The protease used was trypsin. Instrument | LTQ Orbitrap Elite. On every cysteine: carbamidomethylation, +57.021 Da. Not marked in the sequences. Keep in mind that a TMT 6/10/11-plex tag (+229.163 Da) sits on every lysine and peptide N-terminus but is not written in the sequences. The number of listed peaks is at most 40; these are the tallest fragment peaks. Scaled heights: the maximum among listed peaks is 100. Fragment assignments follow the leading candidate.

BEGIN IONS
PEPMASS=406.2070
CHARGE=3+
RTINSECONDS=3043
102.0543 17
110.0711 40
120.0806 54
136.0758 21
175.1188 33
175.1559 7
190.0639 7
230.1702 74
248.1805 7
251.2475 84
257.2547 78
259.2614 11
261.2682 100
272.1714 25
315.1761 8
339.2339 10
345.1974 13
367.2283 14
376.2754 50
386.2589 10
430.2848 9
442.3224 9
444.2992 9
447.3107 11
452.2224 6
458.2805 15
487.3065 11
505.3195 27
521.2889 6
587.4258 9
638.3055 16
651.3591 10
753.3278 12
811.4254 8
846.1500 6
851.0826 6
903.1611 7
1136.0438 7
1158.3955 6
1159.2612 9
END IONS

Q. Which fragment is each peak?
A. 110.0711 [immonium H] | 136.0758 [immonium Y] | 175.1188 [y1] | 230.1702 [tag ion] | 339.2339 [a1] | 367.2283 [b1] | 452.2224 [y3] | 638.3055 [y4] | 753.3278 [y5]

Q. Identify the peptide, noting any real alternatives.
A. HPDWYNR
Certainty: confident

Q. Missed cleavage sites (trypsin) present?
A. No missed cleavages.